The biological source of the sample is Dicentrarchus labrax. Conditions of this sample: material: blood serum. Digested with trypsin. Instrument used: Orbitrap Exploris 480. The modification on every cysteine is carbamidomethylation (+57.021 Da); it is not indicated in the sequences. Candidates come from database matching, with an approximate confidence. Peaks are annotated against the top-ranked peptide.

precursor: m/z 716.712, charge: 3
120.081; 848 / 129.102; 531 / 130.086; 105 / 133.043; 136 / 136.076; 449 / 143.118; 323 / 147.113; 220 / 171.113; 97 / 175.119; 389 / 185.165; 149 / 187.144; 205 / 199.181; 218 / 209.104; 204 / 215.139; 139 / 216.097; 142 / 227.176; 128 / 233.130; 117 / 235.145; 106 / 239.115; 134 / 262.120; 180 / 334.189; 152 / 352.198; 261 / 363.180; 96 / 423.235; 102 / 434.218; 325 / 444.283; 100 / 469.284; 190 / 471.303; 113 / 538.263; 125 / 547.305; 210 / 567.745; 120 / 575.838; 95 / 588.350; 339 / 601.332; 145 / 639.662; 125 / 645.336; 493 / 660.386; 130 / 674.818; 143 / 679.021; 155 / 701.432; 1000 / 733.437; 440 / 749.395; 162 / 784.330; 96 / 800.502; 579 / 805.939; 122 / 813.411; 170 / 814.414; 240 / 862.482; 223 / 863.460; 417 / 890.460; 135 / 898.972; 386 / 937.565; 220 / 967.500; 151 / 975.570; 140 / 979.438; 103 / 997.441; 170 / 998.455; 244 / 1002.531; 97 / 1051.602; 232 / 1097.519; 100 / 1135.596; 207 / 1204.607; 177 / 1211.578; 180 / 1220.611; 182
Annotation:
- 175.12: y1
- 588.35: y5
- 701.43: y6
- 800.50: y7
- 937.57: y8
- 469.28: y8 2+
- 1051.60: y9
- 575.84: y10 2+
- 749.40: y13 2+
- 805.94: y14 2+
- 863.46: y15 2+
- 898.97: y16 2+
- 967.50: y17 2+
- 645.34: y17 3+
- 679.02: y18 3+
- 215.14: b2
- 352.20: b3
- 423.24: b4
- 538.26: b5
- 998.46: b9
- 1097.52: b10
- 1211.58: b11
- 674.82: b12 2+
- 890.46: y16-NH3 2+
- 334.19: b3-H2O
- 187.14: a2
- 209.10: int(HA)
- 239.12: int(TH)
Possible identities: {"LTHADLTMDVNHVITQALR": 0.99}
Chemical formula: C92H154N28O29S
Monoisotopic mass: 2147.1157 Da
Bond coverage: 13 of 18
Source protein: Vitellogenin domain-containing protein (apobb.1, A0A8C4GX89)
Protein's organism: Dicentrarchus labrax
Precursor neutral mass: 2147.114 Da
Specificity: one end was not made by the enzyme
Order taken from the database: T7-D9, T15-L18